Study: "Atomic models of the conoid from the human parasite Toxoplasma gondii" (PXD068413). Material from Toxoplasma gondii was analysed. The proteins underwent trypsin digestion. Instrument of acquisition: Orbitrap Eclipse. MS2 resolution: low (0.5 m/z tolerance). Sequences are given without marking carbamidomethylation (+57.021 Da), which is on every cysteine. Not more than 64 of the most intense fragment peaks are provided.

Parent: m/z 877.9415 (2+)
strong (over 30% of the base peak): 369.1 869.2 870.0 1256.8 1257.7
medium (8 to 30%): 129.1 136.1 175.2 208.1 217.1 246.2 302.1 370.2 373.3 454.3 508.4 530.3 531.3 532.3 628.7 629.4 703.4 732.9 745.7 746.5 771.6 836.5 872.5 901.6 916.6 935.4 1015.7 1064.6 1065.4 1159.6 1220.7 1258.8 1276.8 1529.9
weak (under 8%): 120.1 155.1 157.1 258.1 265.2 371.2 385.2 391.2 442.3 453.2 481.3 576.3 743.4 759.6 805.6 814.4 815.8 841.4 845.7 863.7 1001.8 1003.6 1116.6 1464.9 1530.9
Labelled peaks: 175.2 -> y1, 531.3 -> y4, 759.6 -> y6, 872.5 -> y7, 1001.8 -> y8, 1159.6 -> y10, 1256.8 -> y11, 1529.9 -> y13, 157.1 -> y1-H2O, 208.1 -> b2-H2O, 369.1 -> b3-NH3, 481.3 -> b4-H2O, 869.2 -> precursor-H2O++, 370.2 -> b3-NH3 iso1, 1257.7 -> y11 iso1, 1530.9 -> y13 iso1
Call: QPCIPSAEILDNLER, 99%
Modifications: only the fixed ones | Molecular formula: C74H123N21O26S | Theoretical neutral mass: 1753.8669 Da | Precursor mass error: +0.9 ppm | Species: Toxoplasma gondii | Measured neutral mass: 1753.868 Da | Order not fixed by the main ion series: Q1-P2, C3-I4, S6-A7, L10-D11, N12-E14